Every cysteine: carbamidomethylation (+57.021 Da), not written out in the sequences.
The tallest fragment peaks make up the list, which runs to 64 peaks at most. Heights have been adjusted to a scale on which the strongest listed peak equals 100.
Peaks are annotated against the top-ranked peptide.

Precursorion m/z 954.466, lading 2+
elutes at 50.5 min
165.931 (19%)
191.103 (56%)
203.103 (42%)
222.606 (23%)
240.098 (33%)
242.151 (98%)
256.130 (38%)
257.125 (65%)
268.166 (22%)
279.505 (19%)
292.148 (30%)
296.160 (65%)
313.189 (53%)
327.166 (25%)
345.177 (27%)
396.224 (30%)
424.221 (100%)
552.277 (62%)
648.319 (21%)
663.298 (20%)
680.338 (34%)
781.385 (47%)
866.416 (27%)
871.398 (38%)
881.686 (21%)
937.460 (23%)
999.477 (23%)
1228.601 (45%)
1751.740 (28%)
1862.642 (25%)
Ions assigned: y2 (191.103), y3 (292.148), y10 (871.398), y11 (999.477), y13 (1228.601), b3 (296.160), b4 (424.221), b5 (552.277), b6 (680.338), b7 (781.385), y4-H2O (345.177), a3 (268.166), a4 (396.224), int. TT (203.103), int. LQ (242.151), int. QQ (257.125), int. ALQ (313.189)
Shortlist:
1) [Gln->pyro-Glu]-QALQQQTQKGHDGAAATTA | secure, 99%
Calculated mass: 1906.9133 Da; Protein: Ribosomal protein L30 ferredoxin-like fold domain-containing protein (LtaPh_0408300, A0A640K8G1); Residues: 273-291

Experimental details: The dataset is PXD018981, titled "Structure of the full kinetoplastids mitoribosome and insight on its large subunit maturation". Species in the dataset: Leishmania tarentolae and Trypanosoma cruzi cruzi. The enzyme used for digestion was trypsin. Acquisition was done on Q Exactive.